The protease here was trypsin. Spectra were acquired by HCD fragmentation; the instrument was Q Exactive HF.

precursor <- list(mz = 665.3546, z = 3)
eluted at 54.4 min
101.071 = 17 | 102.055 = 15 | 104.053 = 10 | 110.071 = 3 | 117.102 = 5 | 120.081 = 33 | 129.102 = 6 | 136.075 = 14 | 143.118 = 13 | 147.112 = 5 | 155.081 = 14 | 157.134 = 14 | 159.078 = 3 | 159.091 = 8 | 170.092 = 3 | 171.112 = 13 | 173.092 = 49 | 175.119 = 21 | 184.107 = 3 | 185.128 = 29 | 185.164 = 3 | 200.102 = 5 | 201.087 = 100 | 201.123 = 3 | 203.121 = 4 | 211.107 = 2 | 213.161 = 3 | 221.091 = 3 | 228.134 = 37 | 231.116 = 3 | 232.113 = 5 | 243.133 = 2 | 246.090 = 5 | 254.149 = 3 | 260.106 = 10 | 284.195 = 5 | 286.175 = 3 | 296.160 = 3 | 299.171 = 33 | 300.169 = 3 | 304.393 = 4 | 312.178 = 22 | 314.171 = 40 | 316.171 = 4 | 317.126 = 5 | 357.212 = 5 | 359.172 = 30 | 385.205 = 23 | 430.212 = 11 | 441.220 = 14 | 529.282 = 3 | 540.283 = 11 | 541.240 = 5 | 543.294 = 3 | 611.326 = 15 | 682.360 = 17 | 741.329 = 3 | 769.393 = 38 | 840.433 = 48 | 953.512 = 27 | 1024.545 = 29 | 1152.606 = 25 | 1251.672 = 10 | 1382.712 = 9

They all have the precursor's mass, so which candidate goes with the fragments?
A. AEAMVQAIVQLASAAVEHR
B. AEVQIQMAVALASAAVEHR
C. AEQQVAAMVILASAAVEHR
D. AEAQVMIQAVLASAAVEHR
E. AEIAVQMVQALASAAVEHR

E
Tally of matched b and y ions: 11 for A, 12 for B, 11 for C, 12 for D and 16 for E.

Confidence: 0.99
Ion assignments: y1 = 175.119 | y2 = 312.178 | y3 = 441.220 | y4 = 540.283 | y5 = 611.326 | y6 = 682.360 | y7 = 769.393 | y8 = 840.433 | y9 = 953.512 | y10 = 1024.545 | y11 = 1152.606 | y12 = 1251.672 | y13 = 1382.712 | b2 = 201.087 | b3 = 314.171 | b4 = 385.205 | b3-H2O = 296.160 | a2 = 173.092 | a3 = 286.175 | a4 = 357.212 | int. AV-CO = 143.118 | int. IA-CO = 157.134 | int. AS = 159.078 | int. AV = 171.112 | int. IA = 185.128 | int. QA = 200.102 | int. MV-CO = 203.121 | int. VQ = 228.134 | int. MV = 231.116 | int. EI = 243.133 | int. QM = 260.106 | int. IAV = 284.195 | int. AVQ = 299.171 | int. VQM = 359.172 | int. AVQM = 430.212 | Imm-Q = 101.071 | Imm-E = 102.055 | Imm-M = 104.053 | Imm-H = 110.071